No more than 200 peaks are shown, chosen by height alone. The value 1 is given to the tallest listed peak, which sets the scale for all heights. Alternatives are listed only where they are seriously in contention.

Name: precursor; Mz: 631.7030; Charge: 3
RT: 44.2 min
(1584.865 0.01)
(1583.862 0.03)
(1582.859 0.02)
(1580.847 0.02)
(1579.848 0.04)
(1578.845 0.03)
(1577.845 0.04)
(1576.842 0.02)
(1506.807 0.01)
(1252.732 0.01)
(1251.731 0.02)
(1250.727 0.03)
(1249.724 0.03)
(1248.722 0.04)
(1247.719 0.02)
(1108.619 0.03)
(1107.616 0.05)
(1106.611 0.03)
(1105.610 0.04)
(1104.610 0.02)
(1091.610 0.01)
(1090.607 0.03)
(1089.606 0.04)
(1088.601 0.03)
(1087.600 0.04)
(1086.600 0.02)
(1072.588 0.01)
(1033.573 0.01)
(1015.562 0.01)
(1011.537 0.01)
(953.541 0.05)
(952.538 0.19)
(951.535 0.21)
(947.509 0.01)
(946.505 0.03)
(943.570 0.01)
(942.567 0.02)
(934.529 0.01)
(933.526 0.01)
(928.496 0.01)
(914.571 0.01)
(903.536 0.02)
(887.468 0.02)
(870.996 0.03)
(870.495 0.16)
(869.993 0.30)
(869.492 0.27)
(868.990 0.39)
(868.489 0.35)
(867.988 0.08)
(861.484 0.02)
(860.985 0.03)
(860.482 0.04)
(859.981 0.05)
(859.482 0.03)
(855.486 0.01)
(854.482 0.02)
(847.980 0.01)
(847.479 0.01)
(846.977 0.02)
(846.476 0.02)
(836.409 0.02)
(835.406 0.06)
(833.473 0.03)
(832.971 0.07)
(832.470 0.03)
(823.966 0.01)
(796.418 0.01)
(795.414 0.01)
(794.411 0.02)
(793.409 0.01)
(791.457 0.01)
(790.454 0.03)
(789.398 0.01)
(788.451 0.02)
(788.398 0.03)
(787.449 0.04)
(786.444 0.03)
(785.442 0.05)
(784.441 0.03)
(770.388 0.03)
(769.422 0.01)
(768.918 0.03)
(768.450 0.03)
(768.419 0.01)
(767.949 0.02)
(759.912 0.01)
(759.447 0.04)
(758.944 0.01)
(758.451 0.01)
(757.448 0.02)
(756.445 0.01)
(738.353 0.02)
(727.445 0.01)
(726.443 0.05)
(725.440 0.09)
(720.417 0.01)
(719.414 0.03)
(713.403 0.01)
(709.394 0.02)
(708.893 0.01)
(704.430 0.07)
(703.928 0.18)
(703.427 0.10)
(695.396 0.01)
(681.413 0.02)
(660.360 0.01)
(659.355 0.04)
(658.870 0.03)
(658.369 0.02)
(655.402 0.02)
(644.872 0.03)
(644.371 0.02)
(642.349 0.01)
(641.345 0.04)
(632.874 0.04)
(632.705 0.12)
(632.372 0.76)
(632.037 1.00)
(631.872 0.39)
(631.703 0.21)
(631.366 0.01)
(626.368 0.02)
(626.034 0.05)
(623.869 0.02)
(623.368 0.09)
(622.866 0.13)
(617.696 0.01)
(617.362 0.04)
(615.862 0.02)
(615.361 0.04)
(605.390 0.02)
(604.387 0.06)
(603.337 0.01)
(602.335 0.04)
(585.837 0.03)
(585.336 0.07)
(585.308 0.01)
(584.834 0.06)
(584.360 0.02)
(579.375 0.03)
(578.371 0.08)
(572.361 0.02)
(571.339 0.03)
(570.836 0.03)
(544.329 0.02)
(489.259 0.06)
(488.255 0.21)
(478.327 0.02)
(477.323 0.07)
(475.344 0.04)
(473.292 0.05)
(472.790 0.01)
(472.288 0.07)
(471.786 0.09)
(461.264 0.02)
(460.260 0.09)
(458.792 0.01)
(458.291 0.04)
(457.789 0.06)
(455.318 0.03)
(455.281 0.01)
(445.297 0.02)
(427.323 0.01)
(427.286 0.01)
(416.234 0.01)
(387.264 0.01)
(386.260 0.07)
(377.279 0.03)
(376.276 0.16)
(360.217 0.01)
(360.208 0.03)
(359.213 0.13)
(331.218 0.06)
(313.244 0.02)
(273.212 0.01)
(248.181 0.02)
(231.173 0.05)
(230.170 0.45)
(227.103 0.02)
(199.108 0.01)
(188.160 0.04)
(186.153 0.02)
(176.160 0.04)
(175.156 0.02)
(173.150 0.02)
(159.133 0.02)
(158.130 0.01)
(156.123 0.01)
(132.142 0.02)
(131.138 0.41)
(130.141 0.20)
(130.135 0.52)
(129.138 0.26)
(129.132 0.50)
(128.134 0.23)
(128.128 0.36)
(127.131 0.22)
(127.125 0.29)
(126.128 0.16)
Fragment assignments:
126.13  reporter ion
127.13  reporter ion
127.13  reporter ion
128.13  reporter ion
128.13  reporter ion
129.13  reporter ion
129.14  reporter ion
130.14  reporter ion
130.14  reporter ion
131.14  reporter ion
132.14  reporter ion M+1
230.17  intact tag
231.17  intact tag M+1
331.22  a1
359.21  b1
360.22  b1 M+1
376.28  y1
377.28  y1 M+1
460.26  a2
461.26  a2 M+1
471.79  b4 2+
472.29  b4 2+ M+1
472.79  b4 2+ M+2
477.32  y2
478.33  y2 M+1
488.26  b2
489.26  b2 M+1
578.37  y3
579.38  y3 M+1
584.36  internal-EPK[TMT6plex]
584.83  b6 2+
585.31  b3
585.34  b6 2+ M+1
585.84  b6 2+ M+2
631.70  precursor 3+
658.37  b7 2+
658.87  b7 2+ M+1
681.41  internal-EPK[TMT6plex]P
703.43  y8 2+
708.89  b8 2+
725.44  y4
726.44  y4 M+1
727.45  y4 M+2
758.94  y9-H2O 2+
767.95  y9 2+
768.45  y9 2+ M+1
854.48  y5
855.49  y5 M+1
914.57  a4
933.53  y6-H2O
934.53  y6-H2O M+1
942.57  b4
943.57  b4 M+1
951.54  y6
952.54  y6 M+1
953.54  y6 M+2
Top hit: [TMT6plex]-EEPK[TMT6plex]PEFTTK[TMT6plex]
Confidence: near certain, 99%
Theoretical neutral mass: 1892.0864 Da
Error: +0.4 ppm
Intensity explained: 45%
Residues whose order the peaks leave open: none

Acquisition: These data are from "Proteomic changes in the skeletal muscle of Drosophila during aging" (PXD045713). Sample from Drosophila melanogaster. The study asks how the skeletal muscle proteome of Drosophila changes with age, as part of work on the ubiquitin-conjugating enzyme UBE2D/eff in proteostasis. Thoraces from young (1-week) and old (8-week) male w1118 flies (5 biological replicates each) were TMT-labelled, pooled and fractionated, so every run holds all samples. Conditions of this sample: run type: fraction series; strain: w1118; material: thorax (skeletal muscle), male; mixed conditions: age 1 week and 8 weeks; fraction: 10. Digest: trypsin. Run on Orbitrap Fusion, fragmented with HCD.